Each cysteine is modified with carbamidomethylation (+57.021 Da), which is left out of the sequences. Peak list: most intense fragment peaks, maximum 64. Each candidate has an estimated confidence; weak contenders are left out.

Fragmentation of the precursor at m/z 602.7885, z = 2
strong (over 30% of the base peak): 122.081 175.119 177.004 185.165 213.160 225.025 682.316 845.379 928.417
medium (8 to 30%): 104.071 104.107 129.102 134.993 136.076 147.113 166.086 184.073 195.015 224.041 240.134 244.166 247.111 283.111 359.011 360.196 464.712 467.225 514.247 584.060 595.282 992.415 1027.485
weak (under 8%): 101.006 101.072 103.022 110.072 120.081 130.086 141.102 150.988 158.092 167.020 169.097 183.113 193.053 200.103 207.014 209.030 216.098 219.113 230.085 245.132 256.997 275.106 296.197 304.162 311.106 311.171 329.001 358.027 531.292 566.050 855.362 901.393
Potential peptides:
#1 IVM[+15.9949]YSQYER [very high]
Modifications: oxidation on M3
Chemical formula: C53H81N13O17S
Bonds covered: 7 of 8
Neutral mass: 1203.562 Da
Interpreted peaks:
101.072,imm Q
136.076,imm Y
158.092,y1-NH3
175.119,y1
185.165,a2
213.160,b2
296.197,b3-CH4SO
304.162,y2
360.196,b3
467.225,y3
595.282,y4
682.316,y5
845.379,y6
928.417,y7-CH4SO
992.415,y7
1027.485,y8-CH4SO

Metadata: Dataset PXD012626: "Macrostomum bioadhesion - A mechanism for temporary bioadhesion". The sample analysed here came from Macrostomum lignano. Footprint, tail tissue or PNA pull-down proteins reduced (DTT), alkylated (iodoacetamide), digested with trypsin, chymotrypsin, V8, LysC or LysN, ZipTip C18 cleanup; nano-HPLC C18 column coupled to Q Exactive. Protein cleavage by trypsin. Instrument and fragmentation method: Q Exactive, HCD.